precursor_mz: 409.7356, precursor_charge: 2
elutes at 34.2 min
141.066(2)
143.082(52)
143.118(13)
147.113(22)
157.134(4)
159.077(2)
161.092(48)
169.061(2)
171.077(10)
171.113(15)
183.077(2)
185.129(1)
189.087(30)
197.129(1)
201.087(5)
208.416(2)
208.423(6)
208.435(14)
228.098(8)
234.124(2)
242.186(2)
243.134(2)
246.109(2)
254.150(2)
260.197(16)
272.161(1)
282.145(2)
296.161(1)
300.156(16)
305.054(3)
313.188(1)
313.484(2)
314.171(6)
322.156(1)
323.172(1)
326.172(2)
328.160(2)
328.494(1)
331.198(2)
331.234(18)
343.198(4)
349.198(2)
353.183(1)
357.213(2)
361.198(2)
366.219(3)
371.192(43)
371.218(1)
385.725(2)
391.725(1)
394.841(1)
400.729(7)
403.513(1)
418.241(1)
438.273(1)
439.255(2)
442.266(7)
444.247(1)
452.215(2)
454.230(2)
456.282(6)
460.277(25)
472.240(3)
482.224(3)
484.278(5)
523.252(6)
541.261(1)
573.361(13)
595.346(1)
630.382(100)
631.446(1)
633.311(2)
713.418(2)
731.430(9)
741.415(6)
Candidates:
1. STGIEAIK (99%)
Modifications: none
Formula: C35H63N9O13
Monoisotopic mass: 817.4545 Da
Precursor mass error: +2.6 ppm
Matched intensity: 75%
Bond coverage: 7 of 7
Source protein: Complement factor H (Cfh, P06909)
Position in protein: 757-764
Protein's organism: Mus musculus
Measured neutral mass: 817.457 Da
Residues whose order the peaks leave open: none
Ions assigned:
630.382,y_6
161.092,a_2
371.192,internal GIEA
189.087,b_2
460.277,y_4
147.113,y_1
331.234,y_3
300.156,internal GIE
260.197,y_2
171.113,internal GI
573.361,y_5
143.118,internal GI-CO
171.077,b_2-H2O
731.430,y_7
228.098,b_3-H2O
442.266,y_4-H2O
400.729,precursor-H2O^2
314.171,internal IEA
201.087,internal EA
157.134,internal AI-CO
366.219,y_7^2
713.418,y_7-H2O
159.077,internal TG
246.109,b_3
242.186,y_2-H2O
243.134,internal IE
183.077,internal EA-H2O
357.213,y_7-H2O^2
282.145,internal GIE-H2O
141.066,internal TG-H2O
254.150,internal TGI-H2O
185.129,internal AI
296.161,internal IEA-H2O
272.161,internal TGI
541.261,b_6-H2O

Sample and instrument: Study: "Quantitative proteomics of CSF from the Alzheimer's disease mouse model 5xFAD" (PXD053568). Sample species: Mus musculus. Sample details: material: cerebrospinal fluid. Digestion protease: trypsin. Run on Q Exactive HF, fragmented with HCD.